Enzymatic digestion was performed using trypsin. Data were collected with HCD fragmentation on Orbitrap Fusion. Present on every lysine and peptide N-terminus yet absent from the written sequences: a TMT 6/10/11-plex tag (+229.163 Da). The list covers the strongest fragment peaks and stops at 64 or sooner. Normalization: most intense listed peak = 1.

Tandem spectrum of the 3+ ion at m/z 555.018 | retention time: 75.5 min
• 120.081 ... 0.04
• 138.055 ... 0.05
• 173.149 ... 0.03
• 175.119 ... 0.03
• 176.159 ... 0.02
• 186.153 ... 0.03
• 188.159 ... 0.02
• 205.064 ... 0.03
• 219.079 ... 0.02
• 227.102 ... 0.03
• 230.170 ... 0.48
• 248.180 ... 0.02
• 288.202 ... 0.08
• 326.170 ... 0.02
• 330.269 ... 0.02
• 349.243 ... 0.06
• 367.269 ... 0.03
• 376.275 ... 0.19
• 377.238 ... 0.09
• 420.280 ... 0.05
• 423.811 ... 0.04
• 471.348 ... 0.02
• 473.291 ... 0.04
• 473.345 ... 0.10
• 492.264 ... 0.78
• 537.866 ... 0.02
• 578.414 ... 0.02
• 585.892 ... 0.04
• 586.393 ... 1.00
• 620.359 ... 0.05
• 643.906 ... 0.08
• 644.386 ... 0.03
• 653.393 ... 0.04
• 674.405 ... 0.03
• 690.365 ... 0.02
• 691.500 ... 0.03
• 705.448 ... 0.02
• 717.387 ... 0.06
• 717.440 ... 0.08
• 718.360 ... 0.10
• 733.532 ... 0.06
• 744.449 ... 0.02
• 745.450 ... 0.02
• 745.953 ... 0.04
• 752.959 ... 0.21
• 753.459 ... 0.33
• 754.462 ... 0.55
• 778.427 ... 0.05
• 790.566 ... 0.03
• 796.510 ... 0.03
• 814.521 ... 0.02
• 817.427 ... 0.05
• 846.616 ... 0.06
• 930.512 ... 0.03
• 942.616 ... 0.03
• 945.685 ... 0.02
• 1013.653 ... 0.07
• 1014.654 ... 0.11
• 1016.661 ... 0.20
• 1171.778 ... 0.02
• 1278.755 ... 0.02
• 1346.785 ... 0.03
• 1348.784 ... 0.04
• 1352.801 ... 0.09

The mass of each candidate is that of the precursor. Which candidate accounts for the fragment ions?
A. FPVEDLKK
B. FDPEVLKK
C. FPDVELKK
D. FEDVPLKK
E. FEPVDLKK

FDPEVLKK, listed as B. b and y ion matches: 10 for A, 17 for B, 11 for C, 10 for D and 10 for E.

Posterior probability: 0.99
Ion assignments: 120.081 [F immonium], 227.102 [PE internal], 230.170 [whole tag], 326.170 [PEV internal], 349.243 [a1], 367.269 [y2++], 376.275 [y1], 377.238 [b1], 423.811 [y3++], 471.348 [LK internal], 473.345 [y4++], 492.264 [b2], 537.866 [y5++], 586.393 [y6++], 643.906 [y7++], 644.386 [b7++], 690.365 [a4], 718.360 [b4], 733.532 [y2], 796.510 [PEVLK internal], 817.427 [b5], 846.616 [y3], 930.512 [b6], 945.685 [y4], 1171.778 [y6]